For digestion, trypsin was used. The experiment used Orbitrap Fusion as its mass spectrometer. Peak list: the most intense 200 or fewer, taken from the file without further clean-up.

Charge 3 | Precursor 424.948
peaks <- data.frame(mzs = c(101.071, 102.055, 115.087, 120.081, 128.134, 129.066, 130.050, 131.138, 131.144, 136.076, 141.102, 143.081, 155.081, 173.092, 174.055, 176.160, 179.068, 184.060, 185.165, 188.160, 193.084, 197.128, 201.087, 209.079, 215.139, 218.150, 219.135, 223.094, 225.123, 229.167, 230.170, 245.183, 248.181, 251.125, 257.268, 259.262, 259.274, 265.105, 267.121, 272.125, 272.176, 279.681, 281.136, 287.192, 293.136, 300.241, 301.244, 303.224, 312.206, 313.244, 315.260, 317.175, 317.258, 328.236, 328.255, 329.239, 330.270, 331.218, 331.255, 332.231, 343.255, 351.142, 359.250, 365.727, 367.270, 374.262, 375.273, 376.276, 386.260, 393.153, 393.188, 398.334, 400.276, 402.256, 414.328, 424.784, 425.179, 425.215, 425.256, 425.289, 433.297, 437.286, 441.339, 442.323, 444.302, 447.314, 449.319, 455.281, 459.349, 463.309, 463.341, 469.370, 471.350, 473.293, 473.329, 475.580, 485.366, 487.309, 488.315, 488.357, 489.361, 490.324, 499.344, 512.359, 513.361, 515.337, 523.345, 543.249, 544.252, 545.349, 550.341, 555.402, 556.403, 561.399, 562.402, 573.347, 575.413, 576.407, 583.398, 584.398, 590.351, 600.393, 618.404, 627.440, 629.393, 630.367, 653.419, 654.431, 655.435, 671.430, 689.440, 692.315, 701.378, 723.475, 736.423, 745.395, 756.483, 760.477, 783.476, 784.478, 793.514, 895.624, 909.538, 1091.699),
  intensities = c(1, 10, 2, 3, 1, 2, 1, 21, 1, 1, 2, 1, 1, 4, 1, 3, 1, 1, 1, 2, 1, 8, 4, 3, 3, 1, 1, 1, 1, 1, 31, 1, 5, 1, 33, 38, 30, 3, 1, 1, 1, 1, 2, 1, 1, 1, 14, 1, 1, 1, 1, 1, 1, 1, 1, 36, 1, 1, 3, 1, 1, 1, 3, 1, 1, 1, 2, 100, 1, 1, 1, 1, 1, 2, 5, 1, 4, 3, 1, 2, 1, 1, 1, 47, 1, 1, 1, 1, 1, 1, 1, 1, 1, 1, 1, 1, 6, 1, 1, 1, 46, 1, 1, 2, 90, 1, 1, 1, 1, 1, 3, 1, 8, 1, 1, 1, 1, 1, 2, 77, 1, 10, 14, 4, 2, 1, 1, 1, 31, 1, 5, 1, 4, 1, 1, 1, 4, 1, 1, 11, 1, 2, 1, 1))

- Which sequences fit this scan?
  (tmt)-VIAAAEIK(tmt) (0.99)

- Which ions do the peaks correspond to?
  immonium E at 102.055, internal AA-CO at 115.087, reporter at 128.134, reporter at 131.138, reporter at 131.144, internal AA at 143.081, internal AE-CO at 173.092, internal AE at 201.087, intact tag at 230.170, y(2)++ at 245.183, internal AAE at 272.125, a(1) at 301.244, b(1) at 329.239, y(1)-NH3 at 359.250, y(1) at 376.276, a(2) at 414.328, b(2) at 442.323, y(2)-H2O at 471.350, a(3) at 485.366, y(2) at 489.361, b(3) at 513.361, a(4) at 556.403, b(4) at 584.398, y(3)-H2O at 600.393, y(3) at 618.404, a(5) at 627.440, b(5) at 655.435, y(4)-H2O at 671.430, y(4) at 689.440, a(6) at 756.483, y(5) at 760.477, b(6) at 784.478

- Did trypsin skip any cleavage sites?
  No missed cleavages.

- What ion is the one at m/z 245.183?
  That peak, m/z 245.183, is y(2)++: the last 2 residues (IK), charge 2+.